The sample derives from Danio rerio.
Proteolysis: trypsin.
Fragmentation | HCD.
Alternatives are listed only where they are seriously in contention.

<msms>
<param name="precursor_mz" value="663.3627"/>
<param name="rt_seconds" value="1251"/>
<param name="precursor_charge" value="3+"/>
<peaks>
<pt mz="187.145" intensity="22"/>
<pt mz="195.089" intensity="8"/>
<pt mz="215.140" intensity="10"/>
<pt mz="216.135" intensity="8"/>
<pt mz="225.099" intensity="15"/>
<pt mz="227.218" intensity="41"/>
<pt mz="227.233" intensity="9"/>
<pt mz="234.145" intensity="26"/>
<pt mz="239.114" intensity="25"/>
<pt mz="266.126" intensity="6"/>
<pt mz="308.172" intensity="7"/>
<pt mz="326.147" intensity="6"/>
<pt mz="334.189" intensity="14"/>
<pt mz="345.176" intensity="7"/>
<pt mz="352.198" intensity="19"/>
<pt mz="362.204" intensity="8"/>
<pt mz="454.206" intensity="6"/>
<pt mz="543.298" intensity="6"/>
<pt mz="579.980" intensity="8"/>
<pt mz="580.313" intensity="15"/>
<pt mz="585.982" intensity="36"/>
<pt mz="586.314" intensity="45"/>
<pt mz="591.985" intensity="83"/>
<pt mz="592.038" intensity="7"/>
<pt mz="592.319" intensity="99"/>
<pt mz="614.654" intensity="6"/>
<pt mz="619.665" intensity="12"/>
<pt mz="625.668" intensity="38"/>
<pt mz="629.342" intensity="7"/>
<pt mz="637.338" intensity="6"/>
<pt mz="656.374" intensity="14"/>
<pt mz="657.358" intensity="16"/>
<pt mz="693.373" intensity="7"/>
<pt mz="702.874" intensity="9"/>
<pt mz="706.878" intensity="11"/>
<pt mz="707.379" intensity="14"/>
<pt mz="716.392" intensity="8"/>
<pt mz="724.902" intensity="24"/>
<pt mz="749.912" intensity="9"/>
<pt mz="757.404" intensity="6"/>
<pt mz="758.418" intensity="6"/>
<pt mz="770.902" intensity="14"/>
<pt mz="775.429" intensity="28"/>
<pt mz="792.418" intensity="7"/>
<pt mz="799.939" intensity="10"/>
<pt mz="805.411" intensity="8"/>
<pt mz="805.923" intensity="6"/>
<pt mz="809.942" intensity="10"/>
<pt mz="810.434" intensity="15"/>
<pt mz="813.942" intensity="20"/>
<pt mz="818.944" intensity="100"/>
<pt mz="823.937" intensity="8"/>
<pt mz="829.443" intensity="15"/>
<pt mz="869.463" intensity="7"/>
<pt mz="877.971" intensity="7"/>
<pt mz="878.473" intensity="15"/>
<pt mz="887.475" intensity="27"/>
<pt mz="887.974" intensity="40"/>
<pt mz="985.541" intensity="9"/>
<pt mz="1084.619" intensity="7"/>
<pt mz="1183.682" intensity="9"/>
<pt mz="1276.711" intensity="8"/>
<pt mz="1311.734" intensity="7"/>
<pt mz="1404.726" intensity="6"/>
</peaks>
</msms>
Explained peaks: y2 +SK at 234.145, y3 +Q at 362.204, y7 at 829.443, y8 +R at 985.541, y9 +V at 1084.619, y10 +V at 1183.682, y11 +Q at 1311.734, y11++ at 656.374, y12++ +H at 724.902, y13++ +T at 775.429, y14++ +S at 818.944, y15++ +H at 887.475, y15+++ at 591.985, y16+++ +T at 625.668, b2 +LT at 215.140, b3 +H at 352.198, b12++ at 693.373, b13++ +L at 749.912, b14++ +Q at 813.942, b15++ +Q at 877.971, y2-H2O at 216.135, y3-NH3 at 345.176, y12-NH3++ at 716.392, y14-H2O++ at 809.942, y14-NH3++ at 810.434, y15-H2O++ at 878.473, b3-H2O at 334.189, b15-NH3++ at 869.463, a2 at 187.145, precursor-H2O+++ at 657.358, int HS at 225.099, int TH at 239.114, int HQ at 266.126, int THS at 326.147, int STHQ at 454.206, y15+++ M+1 at 592.319, y15++ M+1 at 887.974
Assignment: LTHSTHQVVRPELQQSK (0.99)
Mods: none; Molecular formula: C85H142N28O27; Calculated monoisotopic mass: 1987.0599 Da; Precursor mass error: +3.2 ppm; Explained intensity: 71%; Cleavages seen: 14 of 16; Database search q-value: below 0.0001; Protein match: FinTRIM family, member 86 isoform X1 (ftr86, A0ACD6B6H2); Taxon: Danio rerio